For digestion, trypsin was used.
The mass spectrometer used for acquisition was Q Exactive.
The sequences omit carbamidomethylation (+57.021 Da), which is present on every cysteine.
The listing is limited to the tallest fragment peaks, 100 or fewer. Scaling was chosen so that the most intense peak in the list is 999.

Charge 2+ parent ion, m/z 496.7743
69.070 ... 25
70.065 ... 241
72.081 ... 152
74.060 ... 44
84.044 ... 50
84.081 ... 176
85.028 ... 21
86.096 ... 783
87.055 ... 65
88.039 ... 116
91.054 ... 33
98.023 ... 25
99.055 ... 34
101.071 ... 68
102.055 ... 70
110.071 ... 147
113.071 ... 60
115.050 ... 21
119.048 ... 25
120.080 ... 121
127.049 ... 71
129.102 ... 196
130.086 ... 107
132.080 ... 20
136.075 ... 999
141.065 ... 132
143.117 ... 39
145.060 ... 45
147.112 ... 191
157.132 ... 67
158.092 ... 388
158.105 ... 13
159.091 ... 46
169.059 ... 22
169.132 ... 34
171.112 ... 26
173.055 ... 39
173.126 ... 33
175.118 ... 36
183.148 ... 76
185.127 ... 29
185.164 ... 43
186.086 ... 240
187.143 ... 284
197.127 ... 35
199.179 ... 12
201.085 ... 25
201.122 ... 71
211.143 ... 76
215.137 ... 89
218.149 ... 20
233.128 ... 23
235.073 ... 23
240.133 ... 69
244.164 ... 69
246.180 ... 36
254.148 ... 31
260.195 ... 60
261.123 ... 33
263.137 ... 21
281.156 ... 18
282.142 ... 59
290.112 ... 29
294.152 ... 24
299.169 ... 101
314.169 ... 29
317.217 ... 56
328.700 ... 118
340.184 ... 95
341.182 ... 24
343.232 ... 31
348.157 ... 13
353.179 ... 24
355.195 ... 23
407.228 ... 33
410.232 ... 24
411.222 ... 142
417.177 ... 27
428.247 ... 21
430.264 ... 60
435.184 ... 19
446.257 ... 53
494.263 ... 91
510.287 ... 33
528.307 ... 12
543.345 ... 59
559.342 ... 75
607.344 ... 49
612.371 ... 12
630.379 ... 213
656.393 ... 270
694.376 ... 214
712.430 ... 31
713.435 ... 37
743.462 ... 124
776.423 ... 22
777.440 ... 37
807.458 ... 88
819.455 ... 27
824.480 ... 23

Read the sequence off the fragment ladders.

For the precursor at m/z 496.7743 in charge state 2+, the neutral mass is 991.534 Da.

We read the y series from the C-terminus, starting from water plus a proton (19.018):
y1 147.112: +128.094 = K
y2 260.195: +113.083 = L/I
y3 407.228: +147.033 = M(+15.99)
y4 494.263: +87.035 = S
y5 607.344: +113.081 = L/I
y6 694.376: +87.032 = S
y7 807.458: +113.082 = L/I
Gap from the last y ion to MH+: 185.08 = tentatively A + N, or G + Q, order unknown

Reading the b ions from the N-terminus, with a proton (1.007) as the start:
b2 186.086: +185.079 = tentatively A + N, or G + Q, order unknown
b3 299.169: +113.083 = L/I

From these steps alone: [185.079 Da]LSLSM[+15.9949]LK. L = Leu or Ile.

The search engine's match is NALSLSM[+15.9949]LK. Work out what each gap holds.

185.079 = NA (calculated 185.080)
Total: 991.537 Da calculated, 991.534 Da from the precursor.

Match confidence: 99%
Assigned peaks: y1 at 147.11 | y2 at 260.20 | y3 at 407.23 | y4 at 494.26 | y5 at 607.34 | y6 at 694.38 | y7 at 807.46 | b2 at 186.09 | b3 at 299.17 | y1-H2O at 129.10 | y1-NH3 at 130.09 | y3-CH4SO at 343.23 | y4-CH4SO at 430.26 | y5-CH4SO at 543.35 | y6-CH4SO at 630.38 | y7-CH4SO at 743.46 | b2-NH3 at 169.06 | b3-H2O at 281.16 | b3-NH3 at 282.14 | a1 at 87.06 | a2 at 158.09 | int LSM[+15.9949] at 348.16 | K-NH3 immonium at 84.08 | L/I immonium at 86.10